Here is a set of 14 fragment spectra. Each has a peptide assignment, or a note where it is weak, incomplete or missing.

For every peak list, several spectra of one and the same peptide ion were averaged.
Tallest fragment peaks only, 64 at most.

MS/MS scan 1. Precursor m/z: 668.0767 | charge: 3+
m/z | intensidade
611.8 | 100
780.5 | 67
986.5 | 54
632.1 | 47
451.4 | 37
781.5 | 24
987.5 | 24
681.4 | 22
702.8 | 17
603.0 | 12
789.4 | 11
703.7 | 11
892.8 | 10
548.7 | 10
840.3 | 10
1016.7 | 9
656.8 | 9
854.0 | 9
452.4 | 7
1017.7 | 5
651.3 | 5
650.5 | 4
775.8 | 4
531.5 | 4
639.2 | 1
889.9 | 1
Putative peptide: [iTRAQ8plex]-TTGPVLIHVVTEK[iTRAQ8plex]
Assignment confidence: probable, 90%
What each peak is:
| m/z | ion |
|---|---|
| 451.4 | y1 |
| 452.4 | y1 isotope |
| 603.0 | b9-18^2 |
| 611.8 | b9^2 |
| 681.4 | y3 |
| 780.5 | y4 |
| 781.5 | y4 isotope |
| 1016.7 | y6 |
| 1017.7 | y6 isotope |

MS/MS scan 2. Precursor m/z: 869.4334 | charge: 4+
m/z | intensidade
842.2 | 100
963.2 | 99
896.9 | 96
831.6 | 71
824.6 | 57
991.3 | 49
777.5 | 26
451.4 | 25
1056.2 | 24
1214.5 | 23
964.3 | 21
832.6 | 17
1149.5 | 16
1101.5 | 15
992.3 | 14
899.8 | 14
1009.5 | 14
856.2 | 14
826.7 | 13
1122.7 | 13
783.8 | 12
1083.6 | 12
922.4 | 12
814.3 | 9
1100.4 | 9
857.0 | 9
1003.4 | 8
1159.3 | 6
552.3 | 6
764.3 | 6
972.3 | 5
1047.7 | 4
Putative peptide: [iTRAQ8plex]-SC[Carbamidomethyl]ISEGAIIEDSLLMGADYYETATEK[iTRAQ8plex]
Assignment confidence: uncertain, 60%
Other possibilities: none of these (uncertain, 40%)
What each peak is:
| m/z | ion |
|---|---|
| 451.4 | y1 |
| 552.3 | b2 |
| 831.6 | b13-18^2 |
| 842.2 | y12^2 |
| 896.9 | b14^2 |
| 991.3 | b16^2 |
| 1009.5 | b7 |
| 1056.2 | y16^2 |
| 1122.7 | b8 |

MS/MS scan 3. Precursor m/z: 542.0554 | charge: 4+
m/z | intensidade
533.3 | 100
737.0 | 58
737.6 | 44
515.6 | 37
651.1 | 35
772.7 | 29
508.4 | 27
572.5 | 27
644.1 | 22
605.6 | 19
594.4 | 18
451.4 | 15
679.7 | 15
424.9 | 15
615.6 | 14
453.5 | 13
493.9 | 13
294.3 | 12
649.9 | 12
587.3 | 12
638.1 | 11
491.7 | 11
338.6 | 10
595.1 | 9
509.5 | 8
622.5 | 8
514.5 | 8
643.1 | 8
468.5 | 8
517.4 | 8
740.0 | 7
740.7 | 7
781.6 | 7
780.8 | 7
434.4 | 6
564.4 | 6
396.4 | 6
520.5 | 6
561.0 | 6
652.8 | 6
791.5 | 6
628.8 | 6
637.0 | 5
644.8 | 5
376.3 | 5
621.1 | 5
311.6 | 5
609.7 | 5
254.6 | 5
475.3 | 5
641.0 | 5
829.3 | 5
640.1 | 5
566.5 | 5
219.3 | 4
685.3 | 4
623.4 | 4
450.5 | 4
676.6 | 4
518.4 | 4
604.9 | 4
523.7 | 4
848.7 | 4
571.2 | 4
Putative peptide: [iTRAQ8plex]-LVPHLYC[Carbamidomethyl]IGDANGK[iTRAQ8plex]
Assignment confidence: secure, 99%
What each peak is:
| m/z | ion |
|---|---|
| 451.4 | y1 |
| 508.4 | y2 |
| 509.5 | y2 isotope |
| 517.4 | b2 |
| 594.4 | b7^2 |
| 622.5 | y3 |
| 623.4 | y3 isotope |
| 651.1 | b8^2 |
| 679.7 | b9^2 |
| 737.0 | b10^2 |
| 772.7 | b11^2 |

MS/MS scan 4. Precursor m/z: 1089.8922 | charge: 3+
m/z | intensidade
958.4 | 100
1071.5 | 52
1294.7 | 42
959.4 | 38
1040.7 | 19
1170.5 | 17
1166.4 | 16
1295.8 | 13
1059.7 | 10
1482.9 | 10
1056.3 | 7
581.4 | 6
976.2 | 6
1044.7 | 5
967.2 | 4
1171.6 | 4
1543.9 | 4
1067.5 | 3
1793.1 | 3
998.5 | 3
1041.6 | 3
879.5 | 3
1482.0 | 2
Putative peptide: [iTRAQ8plex]-YISVGNEVQPSDQAASFVLPAMQNIER
Assignment confidence: probable, 90%
What each peak is:
| m/z | ion |
|---|---|
| 581.4 | b2 |
| 958.4 | y8 |
| 959.4 | y8 isotope |
| 967.2 | b16-18^2 |
| 976.2 | b16^2 |
| 1040.7 | b17-18^2 |
| 1067.5 | b7 |
| 1071.5 | y9 |
| 1166.4 | b8 |
| 1170.5 | y10 |
| 1171.6 | y10 isotope |
| 1294.7 | b9 |
| 1295.8 | b9 isotope |
| 1482.9 | b25^2 |
| 1793.1 | b14 |

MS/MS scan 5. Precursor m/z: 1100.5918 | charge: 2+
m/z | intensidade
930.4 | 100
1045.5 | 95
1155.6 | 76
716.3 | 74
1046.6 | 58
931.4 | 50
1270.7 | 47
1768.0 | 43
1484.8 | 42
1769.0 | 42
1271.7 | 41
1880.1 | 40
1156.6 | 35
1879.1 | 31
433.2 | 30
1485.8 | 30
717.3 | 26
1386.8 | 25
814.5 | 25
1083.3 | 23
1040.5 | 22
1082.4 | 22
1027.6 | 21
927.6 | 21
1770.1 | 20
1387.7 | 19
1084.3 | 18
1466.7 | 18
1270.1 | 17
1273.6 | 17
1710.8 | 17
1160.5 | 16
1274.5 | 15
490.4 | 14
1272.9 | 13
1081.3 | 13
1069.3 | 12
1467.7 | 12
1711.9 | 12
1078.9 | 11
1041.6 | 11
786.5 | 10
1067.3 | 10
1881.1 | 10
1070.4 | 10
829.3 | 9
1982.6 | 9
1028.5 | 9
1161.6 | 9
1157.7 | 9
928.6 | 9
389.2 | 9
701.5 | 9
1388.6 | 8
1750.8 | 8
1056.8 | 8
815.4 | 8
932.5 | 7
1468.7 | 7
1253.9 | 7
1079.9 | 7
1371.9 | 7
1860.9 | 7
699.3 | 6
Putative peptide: [iTRAQ8plex]-QGPNILLDDTLPTEVDR
Assignment confidence: secure, 99%
What each peak is:
| m/z | ion |
|---|---|
| 389.2 | y3 |
| 433.2 | b1 |
| 490.4 | b2 |
| 699.3 | y6-17 |
| 701.5 | b4 |
| 716.3 | y6 |
| 717.3 | y6 isotope |
| 786.5 | a5 |
| 814.5 | b5 |
| 815.4 | b5 isotope |
| 829.3 | y7 |
| 927.6 | b6 |
| 928.6 | b6 isotope |
| 930.4 | y8 |
| 931.4 | y8 isotope |
| 1027.6 | y9-18 |
| 1028.5 | y9-18 isotope |
| 1040.5 | b7 |
| 1041.6 | b7 isotope |
| 1045.5 | y9 |
| 1046.6 | y9 isotope |
| 1155.6 | b8 |
| 1156.6 | b8 isotope |
| 1160.5 | y10 |
| 1161.6 | y10 isotope |
| 1270.7 | b9 |
| 1271.7 | b9 isotope |
| 1273.6 | y11 |
| 1274.5 | y11 isotope |
| 1371.9 | b10 |
| 1386.8 | y12 |
| 1387.7 | y12 isotope |
| 1466.7 | b11-18 |
| 1467.7 | b11-18 isotope |
| 1484.8 | b11 |
| 1485.8 | b11 isotope |
| 1710.8 | y15 |
| 1711.9 | y15 isotope |
| 1750.8 | y16-17 |
| 1768.0 | y16 |
| 1769.0 | y16 isotope |

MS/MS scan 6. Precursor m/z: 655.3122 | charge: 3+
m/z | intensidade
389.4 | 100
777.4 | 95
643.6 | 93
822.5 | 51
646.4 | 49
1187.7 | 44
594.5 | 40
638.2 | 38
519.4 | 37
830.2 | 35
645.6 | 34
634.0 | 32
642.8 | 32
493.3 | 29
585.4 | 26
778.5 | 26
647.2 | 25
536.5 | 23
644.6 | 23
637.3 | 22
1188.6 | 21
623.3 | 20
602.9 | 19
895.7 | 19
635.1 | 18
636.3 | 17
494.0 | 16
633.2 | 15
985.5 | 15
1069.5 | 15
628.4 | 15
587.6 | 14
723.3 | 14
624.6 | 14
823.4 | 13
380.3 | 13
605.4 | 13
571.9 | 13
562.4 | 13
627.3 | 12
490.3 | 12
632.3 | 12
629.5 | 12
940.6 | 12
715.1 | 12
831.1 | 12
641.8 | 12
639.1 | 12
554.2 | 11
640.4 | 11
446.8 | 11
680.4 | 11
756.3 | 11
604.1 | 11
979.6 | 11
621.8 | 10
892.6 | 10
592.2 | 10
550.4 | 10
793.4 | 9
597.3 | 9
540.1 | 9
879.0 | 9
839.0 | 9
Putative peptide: [iTRAQ8plex]-SSEDVYSDPGSTM[Oxidation]LR
Assignment confidence: secure, 99%
What each peak is:
| m/z | ion |
|---|---|
| 389.4 | y7^2 |
| 446.8 | y8^2 |
| 490.3 | y9^2 |
| 536.5 | y4 |
| 571.9 | y10^2 |
| 594.5 | b8^2 |
| 605.4 | y5-18 |
| 623.3 | y5 |
| 634.0 | b9-18^2 |
| 642.8 | b9^2 |
| 680.4 | y6 |
| 715.1 | b11^2 |
| 723.3 | b4 |
| 777.4 | y7 |
| 778.5 | y7 isotope |
| 822.5 | b5 |
| 823.4 | b5 isotope |
| 830.2 | b13-18^2 |
| 839.0 | b13^2 |
| 892.6 | y8 |
| 895.7 | b14^2 |
| 979.6 | y9 |
| 985.5 | b6 |
| 1187.7 | b8 |
| 1188.6 | b8 isotope |

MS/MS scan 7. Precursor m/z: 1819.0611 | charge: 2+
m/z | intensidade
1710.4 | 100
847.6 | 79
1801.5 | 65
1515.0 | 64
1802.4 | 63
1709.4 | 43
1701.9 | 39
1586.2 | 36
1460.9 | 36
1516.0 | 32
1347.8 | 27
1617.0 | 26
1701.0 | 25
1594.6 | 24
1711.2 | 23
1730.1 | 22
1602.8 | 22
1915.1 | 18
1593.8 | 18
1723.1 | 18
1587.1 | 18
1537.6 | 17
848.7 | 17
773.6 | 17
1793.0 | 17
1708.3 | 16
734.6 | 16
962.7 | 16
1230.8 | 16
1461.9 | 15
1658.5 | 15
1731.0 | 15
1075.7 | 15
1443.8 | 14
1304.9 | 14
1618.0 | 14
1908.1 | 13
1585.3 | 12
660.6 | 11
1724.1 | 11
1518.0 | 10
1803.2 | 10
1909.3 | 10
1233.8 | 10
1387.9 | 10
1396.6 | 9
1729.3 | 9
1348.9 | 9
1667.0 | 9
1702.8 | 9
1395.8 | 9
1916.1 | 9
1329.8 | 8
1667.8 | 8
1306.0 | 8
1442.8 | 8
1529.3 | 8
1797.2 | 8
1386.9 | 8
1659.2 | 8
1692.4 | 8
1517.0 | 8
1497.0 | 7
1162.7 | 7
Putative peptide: [iTRAQ8plex]-EIILSTNSGQIGVLANHAPIATAVDIGILK[iTRAQ8plex]
Assignment confidence: secure, 99%
What each peak is:
| m/z | ion |
|---|---|
| 660.6 | b3 or y3-17 |
| 734.6 | y4 |
| 773.6 | b4 |
| 847.6 | y5 |
| 848.7 | y5 isotope |
| 962.7 | y6 |
| 1075.7 | b7 |
| 1162.7 | b8 |
| 1233.8 | y9 |
| 1304.9 | y10 |
| 1306.0 | y10 isotope |
| 1329.8 | b10-18 |
| 1347.8 | b10 |
| 1348.9 | b10 isotope |
| 1386.9 | b25-18^2 |
| 1395.8 | b25^2 |
| 1442.8 | b11-18 |
| 1443.8 | b11-17 |
| 1460.9 | b11 |
| 1461.9 | b11 isotope |
| 1497.0 | y12-18 |
| 1515.0 | y12 |
| 1516.0 | y12 isotope |
| 1518.0 | b12 |
| 1586.2 | y13 |
| 1587.1 | y13 isotope |
| 1617.0 | b13 |
| 1618.0 | b13 isotope |
| 1723.1 | y14 |
| 1724.1 | y14 isotope |
| 1730.1 | b14 |
| 1731.0 | b14 isotope |
| 1908.1 | y16 |
| 1915.1 | b16 |
| 1916.1 | b16 isotope |

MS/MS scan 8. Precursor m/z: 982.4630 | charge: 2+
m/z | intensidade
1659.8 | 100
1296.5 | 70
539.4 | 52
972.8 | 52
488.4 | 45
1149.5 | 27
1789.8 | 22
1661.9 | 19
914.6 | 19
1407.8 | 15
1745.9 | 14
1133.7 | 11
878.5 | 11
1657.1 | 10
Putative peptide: [iTRAQ8plex]-YAEEN[Deamidated]GYGSAEEAIR
Assignment confidence: probable, 90%
What each peak is:
| m/z | ion |
|---|---|
| 488.4 | y4 |
| 539.4 | b2 |
| 1149.5 | y11-18 |
| 1296.5 | y12 |
| 1407.8 | y13-18 |
| 1659.8 | b13-17 |
| 1789.8 | b14 |

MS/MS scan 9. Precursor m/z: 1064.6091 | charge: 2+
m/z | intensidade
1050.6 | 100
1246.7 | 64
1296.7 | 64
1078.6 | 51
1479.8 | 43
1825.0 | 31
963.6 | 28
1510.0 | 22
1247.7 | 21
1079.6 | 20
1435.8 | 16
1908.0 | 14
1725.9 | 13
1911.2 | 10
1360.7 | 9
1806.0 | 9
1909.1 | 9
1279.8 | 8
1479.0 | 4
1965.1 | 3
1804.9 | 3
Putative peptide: [iTRAQ8plex]-EADIVFVSVNTPTK[iTRAQ8plex]
Assignment confidence: probable, 90%
What each peak is:
| m/z | ion |
|---|---|
| 963.6 | y6 |
| 1050.6 | y7 |
| 1078.6 | b7 |
| 1079.6 | b7 isotope |
| 1246.7 | b9-18 |
| 1247.7 | b9-18 isotope |
| 1279.8 | y9-17 |
| 1296.7 | y9 |
| 1360.7 | b10-18 |
| 1479.8 | b11 |

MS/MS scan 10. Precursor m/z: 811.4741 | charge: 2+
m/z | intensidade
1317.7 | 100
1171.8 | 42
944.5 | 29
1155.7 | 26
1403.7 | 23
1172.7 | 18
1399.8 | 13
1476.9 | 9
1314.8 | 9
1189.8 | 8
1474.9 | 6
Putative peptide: [iTRAQ8plex]-YTFVEQVK[iTRAQ8plex]
Assignment confidence: probable, 90%
What each peak is:
| m/z | ion |
|---|---|
| 944.5 | b5 |
| 1171.8 | b7 |
| 1172.7 | b7 isotope |

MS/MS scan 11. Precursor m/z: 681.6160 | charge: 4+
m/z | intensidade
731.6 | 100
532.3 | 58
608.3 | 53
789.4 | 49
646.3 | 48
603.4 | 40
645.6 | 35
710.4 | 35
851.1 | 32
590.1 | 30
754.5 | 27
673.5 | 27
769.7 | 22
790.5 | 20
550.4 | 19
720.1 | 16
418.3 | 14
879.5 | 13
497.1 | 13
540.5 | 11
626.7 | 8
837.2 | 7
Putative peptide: [iTRAQ8plex]-DK[iTRAQ8plex]GVAVAVASAEDIDAANNER
Assignment confidence: probable, 90%
What each peak is:
| m/z | ion |
|---|---|
| 418.3 | y3 |
| 532.3 | y4 |
| 540.5 | b5^2 |
| 590.1 | b6^2 |
| 603.4 | y5 |
| 710.4 | b9^2 |
| 789.4 | y7 |
| 790.5 | y7 isotope |

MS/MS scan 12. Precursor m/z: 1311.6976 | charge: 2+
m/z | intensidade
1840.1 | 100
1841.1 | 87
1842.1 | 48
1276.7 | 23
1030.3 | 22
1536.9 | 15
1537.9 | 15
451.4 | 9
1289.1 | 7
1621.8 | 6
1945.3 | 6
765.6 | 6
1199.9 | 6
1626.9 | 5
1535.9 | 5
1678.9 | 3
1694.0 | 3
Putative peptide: [iTRAQ8plex]-ESFDFRPGMMTINLDLK[iTRAQ8plex]
Assignment confidence: probable, 90%
What each peak is:
| m/z | ion |
|---|---|
| 451.4 | y1 |
| 765.6 | b4-18 |
| 1030.3 | b15^2 |
| 1536.9 | y11 |
| 1537.9 | y11 isotope |
| 1840.1 | y13 |
| 1841.1 | y13 isotope |

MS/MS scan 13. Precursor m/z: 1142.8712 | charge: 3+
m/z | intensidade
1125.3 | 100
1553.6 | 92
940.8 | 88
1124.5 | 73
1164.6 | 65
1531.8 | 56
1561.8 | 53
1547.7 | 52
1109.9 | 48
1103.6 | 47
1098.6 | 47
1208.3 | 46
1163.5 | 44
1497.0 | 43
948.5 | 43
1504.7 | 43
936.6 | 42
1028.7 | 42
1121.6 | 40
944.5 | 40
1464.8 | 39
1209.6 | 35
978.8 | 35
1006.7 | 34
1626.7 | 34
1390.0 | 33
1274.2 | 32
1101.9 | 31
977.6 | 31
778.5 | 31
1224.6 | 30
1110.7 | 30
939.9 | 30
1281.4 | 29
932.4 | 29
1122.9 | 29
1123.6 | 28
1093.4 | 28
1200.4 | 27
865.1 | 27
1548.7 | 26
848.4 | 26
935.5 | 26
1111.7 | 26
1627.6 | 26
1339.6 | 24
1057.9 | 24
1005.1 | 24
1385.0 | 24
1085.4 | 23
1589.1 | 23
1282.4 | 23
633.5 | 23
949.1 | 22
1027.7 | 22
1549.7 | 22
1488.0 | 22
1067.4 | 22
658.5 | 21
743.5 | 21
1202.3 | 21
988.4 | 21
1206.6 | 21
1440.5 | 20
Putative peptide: [iTRAQ8plex]-QM[Oxidation]VTTFGMSDIGPW[Oxidation]SLMDSSAQSDVIMR
Assignment confidence: uncertain, 40%
Other possibilities: [iTRAQ8plex]-QM[Oxidation]VTTFGMSDIGPWSLM[Oxidation]DSSAQSDVIMR (outside chance, 25%); [iTRAQ8plex]-QM[Oxidation]VTTFGM[Oxidation]SDIGPWSLMDSSAQSDVIMR (outside chance, 10%); [iTRAQ8plex]-QMVTTFGM[Oxidation]SDIGPW[Oxidation]SLMDSSAQSDVIMR (outside chance, 5%); none of these (outside chance, 20%)
Positional isomers that this scan does not fully resolve.
What each peak is, assuming the first:
| m/z | ion |
|---|---|
| 633.5 | y5 |
| 848.4 | y7 |
| 935.5 | b14-18^2 |
| 944.5 | b14^2 |
| 948.5 | y17^2 |
| 988.4 | b15^2 or y9-18 |
| 1005.1 | y18^2 |
| 1006.7 | y9 |
| 1028.7 | b6 |
| 1085.4 | b7 |
| 1200.4 | y22^2 |
| 1202.3 | b19-18^2 |
| 1281.4 | b21-18^2 |
| 1339.6 | y12 |
| 1504.7 | b25^2 |
| 1531.8 | b11 |
| 1626.7 | b27^2 |

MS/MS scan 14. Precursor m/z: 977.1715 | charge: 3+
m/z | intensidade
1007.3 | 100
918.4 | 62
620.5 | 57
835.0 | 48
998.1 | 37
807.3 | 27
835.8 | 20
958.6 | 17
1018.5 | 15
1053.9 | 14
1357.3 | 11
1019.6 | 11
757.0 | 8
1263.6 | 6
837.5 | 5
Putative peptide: [iTRAQ8plex]-K[iTRAQ8plex]VNSSDNSVEEDVIPAGFEER
Assignment confidence: uncertain, 60%
Other possibilities: none of these (uncertain, 40%)
What each peak is:
| m/z | ion |
|---|---|
| 620.5 | b6^2 |
| 835.0 | b10^2 |
| 918.4 | y8 |
| 1053.9 | b14-18^2 |

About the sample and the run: Sample species: Arabidopsis thaliana. The experiment used CID for fragmentation. Fragment tolerance: 0.5 m/z.